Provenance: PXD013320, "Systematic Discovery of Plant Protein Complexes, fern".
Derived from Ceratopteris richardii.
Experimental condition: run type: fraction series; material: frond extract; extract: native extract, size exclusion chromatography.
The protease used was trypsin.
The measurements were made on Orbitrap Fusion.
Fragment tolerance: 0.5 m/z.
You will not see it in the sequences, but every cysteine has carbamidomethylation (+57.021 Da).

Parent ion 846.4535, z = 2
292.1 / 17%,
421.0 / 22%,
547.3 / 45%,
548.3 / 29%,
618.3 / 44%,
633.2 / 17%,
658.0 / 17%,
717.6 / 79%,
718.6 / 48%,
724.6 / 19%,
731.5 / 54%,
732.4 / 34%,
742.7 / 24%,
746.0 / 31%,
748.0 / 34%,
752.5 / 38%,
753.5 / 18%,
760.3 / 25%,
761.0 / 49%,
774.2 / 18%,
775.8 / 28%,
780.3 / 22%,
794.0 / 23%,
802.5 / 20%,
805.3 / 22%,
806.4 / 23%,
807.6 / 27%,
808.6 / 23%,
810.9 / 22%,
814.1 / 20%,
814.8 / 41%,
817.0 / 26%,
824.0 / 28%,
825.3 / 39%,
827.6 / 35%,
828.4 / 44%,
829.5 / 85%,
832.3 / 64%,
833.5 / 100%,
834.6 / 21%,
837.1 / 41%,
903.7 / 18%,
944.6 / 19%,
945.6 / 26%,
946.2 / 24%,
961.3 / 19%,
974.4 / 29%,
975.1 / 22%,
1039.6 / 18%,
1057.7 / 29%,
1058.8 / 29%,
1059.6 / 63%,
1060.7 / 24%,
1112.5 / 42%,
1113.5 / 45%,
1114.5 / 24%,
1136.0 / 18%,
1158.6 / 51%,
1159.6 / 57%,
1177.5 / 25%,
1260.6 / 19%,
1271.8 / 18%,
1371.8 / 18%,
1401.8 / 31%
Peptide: YQEIVNLTLADGTVR - confident
Formula: C74H122N20O25; Calculated mass: 1690.8890 Da; Explained intensity: 25%; Protein: Vacuolar proton pump subunit B (KP509_17G033500, A0A8T2SU52); Location: 40-54; Protein's organism: Ceratopteris richardii; Precursor neutral mass: 1690.892 Da; Order not fixed by the main ion series: Y1-Q2, G12-R15
Fragment matches: 292.1 b(2), 421.0 b(3), 547.3 y(5), 618.3 y(6), 633.2 b(5), 731.5 y(7), 832.3 y(8), 837.1 prec-H2O++, 945.6 y(9), 961.3 b(8), 1059.6 y(10), 1060.7 y(10) isotope, 1158.6 y(11), 1260.6 b(11), 1271.8 y(12)